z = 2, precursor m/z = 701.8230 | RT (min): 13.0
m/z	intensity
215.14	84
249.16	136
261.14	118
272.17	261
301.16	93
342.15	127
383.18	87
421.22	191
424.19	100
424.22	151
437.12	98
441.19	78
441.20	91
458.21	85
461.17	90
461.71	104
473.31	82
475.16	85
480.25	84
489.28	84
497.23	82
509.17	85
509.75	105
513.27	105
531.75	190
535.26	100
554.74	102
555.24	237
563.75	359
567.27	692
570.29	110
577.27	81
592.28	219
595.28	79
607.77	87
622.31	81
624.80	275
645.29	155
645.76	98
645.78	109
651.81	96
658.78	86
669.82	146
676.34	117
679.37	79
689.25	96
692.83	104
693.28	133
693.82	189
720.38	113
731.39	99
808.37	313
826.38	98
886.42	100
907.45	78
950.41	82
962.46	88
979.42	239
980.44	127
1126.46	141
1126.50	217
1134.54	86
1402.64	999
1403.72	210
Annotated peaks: a2 = 249.16 | y3 = 421.22 | b3 = 424.22 | y8^2 = 461.71 | y10-CH4SO^2 = 531.75 | y4 = 535.26 | y10-H2O^2 = 554.74 | y10-NH3^2 = 555.24 | y10^2 = 563.75 | y5 = 592.28 | y11^2 = 645.29 | p-CH4SO^2 = 669.82 | p-H2O^2 = 692.83 | y9 = 979.42 | y10 = 1126.50 | p = 1402.64
Candidates, best first:
1. LYFGDSQGNVM[Oxidation]R (confidence 99%)
Chemical formula: C60H91N17O20S
Bond coverage: 7 of 11
Source protein: DUB-associated factor 1 (DUF1, Q99247)
Position in protein: 334-345
Order taken from the database: D5-Q7, V10-R12

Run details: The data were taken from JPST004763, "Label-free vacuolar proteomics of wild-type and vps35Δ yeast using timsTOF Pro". Sample organism: Saccharomyces cerevisiae. Proteins were subjected to digestion with trypsin. Mass spectrometer used: timsTOF Pro.